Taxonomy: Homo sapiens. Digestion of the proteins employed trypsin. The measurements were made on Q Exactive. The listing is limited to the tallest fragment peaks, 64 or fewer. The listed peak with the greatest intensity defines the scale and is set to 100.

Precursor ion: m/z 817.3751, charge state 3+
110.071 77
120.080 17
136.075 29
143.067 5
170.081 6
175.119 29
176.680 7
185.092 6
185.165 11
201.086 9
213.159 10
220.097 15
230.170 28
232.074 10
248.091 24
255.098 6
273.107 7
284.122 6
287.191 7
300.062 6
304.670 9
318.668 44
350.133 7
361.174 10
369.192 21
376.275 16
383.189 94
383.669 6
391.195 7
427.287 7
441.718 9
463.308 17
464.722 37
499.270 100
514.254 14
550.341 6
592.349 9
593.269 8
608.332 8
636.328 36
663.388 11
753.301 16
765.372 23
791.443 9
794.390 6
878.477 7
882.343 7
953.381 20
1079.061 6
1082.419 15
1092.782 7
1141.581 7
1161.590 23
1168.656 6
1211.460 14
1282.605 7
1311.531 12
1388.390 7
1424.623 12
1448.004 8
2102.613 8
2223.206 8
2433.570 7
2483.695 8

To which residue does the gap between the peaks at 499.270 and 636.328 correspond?
Gap: 137.058 | Match: histidine (H) | Residue mass: 137.059

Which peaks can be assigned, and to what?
{"499.270": "b3", "383.189": "b5^2", "110.071": "Imm-H", "318.668": "b4^2", "464.722": "b6^2", "636.328": "b4", "175.119": "y1", "136.075": "Imm-Y", "230.170": "cleaved tag", "765.372": "b5", "953.381": "y8", "753.301": "y6", "1082.419": "y9", "514.254": "b7^2", "1211.460": "y10", "185.165": "internal VL-28", "232.074": "internal C[+57.0215]A", "213.159": "internal VL", "201.086": "internal EA", "608.332": "a4", "593.269": "y5", "287.191": "b1", "391.195": "y3", "882.343": "y7"}

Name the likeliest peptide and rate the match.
{"[+229.1629]-GPDHEYVLVEEAEC[+57.0215]AMSER": 0.99}